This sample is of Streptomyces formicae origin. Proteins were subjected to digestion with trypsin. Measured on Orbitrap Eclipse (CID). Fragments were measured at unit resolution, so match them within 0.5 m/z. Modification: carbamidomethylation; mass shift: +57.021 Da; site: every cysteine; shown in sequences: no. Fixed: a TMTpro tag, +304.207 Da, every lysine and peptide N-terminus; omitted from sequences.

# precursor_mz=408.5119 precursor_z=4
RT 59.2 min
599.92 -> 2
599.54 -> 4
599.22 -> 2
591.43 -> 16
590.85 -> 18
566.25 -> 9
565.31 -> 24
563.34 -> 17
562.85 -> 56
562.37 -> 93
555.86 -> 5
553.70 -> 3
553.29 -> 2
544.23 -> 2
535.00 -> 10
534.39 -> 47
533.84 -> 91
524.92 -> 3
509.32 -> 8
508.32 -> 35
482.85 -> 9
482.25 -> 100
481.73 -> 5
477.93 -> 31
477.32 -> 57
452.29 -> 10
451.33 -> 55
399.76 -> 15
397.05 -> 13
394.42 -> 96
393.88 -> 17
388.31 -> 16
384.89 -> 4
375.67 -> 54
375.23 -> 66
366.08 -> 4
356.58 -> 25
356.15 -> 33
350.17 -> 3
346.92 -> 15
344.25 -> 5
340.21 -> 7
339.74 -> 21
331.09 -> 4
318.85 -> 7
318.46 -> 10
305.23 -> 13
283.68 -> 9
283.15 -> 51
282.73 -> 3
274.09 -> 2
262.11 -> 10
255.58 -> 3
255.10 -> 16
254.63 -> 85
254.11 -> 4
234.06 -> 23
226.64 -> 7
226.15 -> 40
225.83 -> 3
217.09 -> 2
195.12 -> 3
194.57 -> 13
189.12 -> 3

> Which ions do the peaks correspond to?
y1 +K 451.33; y2 +G 508.32; y3 +G 565.31; y4^2 +L 339.74; b5^2 477.32; b6^2 +L 533.84; b7^2 +G 562.37; b8^2 +G 590.85; b8^3 394.42; y1 isotope 452.29; y2 isotope 509.32; y3 isotope 566.25

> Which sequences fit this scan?
RLHLELGGK
Estimated confidence: 99%
Close rivals: n/a

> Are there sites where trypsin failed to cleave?
It contains 1, located after R1.

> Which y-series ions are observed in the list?
y1, y2, y3 and y4.

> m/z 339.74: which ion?
The ion observed at m/z 339.74 is y4^2. It represents the last 4 residues (LGGK), charge 2+.